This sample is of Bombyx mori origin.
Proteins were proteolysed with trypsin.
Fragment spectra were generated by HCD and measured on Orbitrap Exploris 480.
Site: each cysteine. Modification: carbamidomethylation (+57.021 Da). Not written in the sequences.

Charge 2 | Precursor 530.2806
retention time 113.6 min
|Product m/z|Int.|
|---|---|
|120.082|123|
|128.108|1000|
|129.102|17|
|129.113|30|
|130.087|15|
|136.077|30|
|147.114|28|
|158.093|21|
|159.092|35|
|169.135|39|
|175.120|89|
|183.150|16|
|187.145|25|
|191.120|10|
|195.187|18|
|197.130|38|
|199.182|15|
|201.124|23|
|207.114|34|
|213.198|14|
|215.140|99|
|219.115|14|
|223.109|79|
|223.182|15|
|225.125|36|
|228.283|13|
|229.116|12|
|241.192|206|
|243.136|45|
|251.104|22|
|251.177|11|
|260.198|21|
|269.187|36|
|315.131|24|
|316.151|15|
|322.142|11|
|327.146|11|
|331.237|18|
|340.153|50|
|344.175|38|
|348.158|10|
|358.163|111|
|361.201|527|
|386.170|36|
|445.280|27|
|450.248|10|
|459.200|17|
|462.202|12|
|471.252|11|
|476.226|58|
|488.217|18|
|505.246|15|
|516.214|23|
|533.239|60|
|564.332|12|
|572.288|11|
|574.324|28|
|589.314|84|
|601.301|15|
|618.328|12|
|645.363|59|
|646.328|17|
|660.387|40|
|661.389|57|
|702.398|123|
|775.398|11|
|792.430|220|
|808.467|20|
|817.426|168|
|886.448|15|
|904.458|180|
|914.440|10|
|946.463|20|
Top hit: [Acetyl]-LSDLLDWR
Certainty: 0.85
Calculated monoisotopic mass: 1058.5397 Da; Error: +6.6 ppm; Matched intensity: 62%; Backbone bonds with an ion: 7 of 7; Measured neutral mass: 1058.547 Da
Ion assignments:
128.11 → a1
129.11 → immonium R
158.09 → y1-NH3
159.09 → immonium W
175.12 → y1
215.14 → a2
225.13 → b2-H2O
243.14 → b2
316.15 → SDL internal
340.15 → b3-H2O
344.18 → y2-NH3
358.16 → b3
361.20 → y2
459.20 → y3-NH3
471.25 → b4
476.23 → y3
572.29 → y4-NH3
589.31 → y4
702.40 → y5
817.43 → y6
886.45 → y7-H2O
904.46 → y7